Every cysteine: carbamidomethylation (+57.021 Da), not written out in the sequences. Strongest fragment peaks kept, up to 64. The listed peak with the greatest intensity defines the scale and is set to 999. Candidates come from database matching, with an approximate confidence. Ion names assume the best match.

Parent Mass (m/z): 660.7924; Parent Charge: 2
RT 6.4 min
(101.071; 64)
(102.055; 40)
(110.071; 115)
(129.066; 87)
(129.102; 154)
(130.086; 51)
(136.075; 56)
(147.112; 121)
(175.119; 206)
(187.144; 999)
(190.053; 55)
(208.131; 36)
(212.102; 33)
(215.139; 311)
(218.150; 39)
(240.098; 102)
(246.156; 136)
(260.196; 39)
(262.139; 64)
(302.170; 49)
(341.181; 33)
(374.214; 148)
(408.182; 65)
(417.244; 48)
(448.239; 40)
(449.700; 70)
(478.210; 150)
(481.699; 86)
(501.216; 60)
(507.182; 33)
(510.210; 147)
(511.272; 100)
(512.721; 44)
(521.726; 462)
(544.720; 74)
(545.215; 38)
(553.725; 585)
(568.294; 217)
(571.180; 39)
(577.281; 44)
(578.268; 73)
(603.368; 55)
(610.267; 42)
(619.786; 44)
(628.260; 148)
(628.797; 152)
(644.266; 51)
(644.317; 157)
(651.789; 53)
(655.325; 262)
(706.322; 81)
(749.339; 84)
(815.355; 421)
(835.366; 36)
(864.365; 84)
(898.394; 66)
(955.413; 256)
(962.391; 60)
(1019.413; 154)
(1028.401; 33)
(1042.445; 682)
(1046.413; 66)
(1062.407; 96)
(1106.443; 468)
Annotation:
101.071 immonium Q
110.071 immonium H
175.119 y1
187.144 a2
215.139 b2
246.156 y2
302.170 b3
341.181 b4-18
374.214 y3
408.182 y7^2
449.700 y8-64^2
478.210 y9-64^2
481.699 y8^2
510.210 y9^2
511.272 y4
521.726 y10-64^2
544.720 y10-18^2
545.215 y10-17^2
553.725 y10^2
568.294 y5
578.268 y11-64^2
610.267 y11^2
651.789 prec-18^2
655.325 y6
815.355 y7
898.394 y8-64
955.413 y9-64
962.391 y8
1019.413 y9
1042.445 y10-64
1106.443 y10
Candidate: TLSGM(+15.99)CSGHQAR - 99%
Mods: oxidation on M5; Share of listed intensity explained: 74%; Backbone bonds with an ion: 11 of 11; Species: Homo sapiens; Observed mass: 1319.570 Da; Order taken from the database: none

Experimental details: Sampled organism(s): Homo sapiens. Sample details: material: right atrium biopsy; clinical group: mitral valve regurgitation; fraction: 3. Proteins were proteolysed with trypsin. The measurements used Q Exactive as the mass spectrometer and HCD for fragmentation.